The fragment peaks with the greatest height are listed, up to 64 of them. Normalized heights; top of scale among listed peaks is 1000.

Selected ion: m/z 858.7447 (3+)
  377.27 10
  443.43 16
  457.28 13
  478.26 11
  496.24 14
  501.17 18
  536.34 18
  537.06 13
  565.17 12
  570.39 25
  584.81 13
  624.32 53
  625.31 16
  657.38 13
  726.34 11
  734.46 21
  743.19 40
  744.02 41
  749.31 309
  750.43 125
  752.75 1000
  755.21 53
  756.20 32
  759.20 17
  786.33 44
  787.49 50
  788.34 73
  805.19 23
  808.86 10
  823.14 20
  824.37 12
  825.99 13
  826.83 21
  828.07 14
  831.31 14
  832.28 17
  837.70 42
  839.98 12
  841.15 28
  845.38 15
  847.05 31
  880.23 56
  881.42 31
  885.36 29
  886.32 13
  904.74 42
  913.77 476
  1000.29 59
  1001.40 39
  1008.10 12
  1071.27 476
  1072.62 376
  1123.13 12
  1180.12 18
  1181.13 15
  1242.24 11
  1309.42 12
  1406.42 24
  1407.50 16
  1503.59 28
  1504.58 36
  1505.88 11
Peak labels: 749.31 y7 | 880.23 y8 +M | 1406.42 y13 | 1503.59 y14 +P | 752.75 y14++ | 570.39 b3 +[TMT6plex]-VQI | 786.33 b5 +SE | 885.36 b6 +V | 1000.29 b7 +D | 1071.27 b8 +A | 913.77 b15++ | 743.19 y14-H2O++ | 750.43 y7 isotope | 881.42 y8 isotope | 886.32 b6 isotope | 1001.40 b7 isotope | 1407.50 y13 isotope
Top hit: [TMT6plex]-VQISEVDAPPEGDQMPSSTDSR [0.99]
Mods: a TMT 6/10/11-plex tag on the N-terminus
Chemical formula: C103[13C]4H173N28[15N]O42S
Precursor mass error: +0.2 ppm
Explained intensity: 68%
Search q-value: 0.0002
Protein match: Ras association domain-containing protein 2 (RASSF2, P50749)
Position in protein: 107-128
Residues whose order the peaks leave open: V1-I3, S4-E5, P10-Q14, P16-R22

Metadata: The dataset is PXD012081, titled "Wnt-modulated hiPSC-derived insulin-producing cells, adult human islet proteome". The sample was sourced from Homo sapiens. Recorded for this sample: run type: fraction series; material: hiPSC-derived pancreatic endocrine cells and adult pancreatic islets (mixed in TMT pool); extract: basic pH reversed-phase peptide fraction. The digest was prepared with trypsin. Mass spectrometer Orbitrap Fusion, fragmentation CID. Fragments were measured at unit resolution, so match them within 0.5 m/z.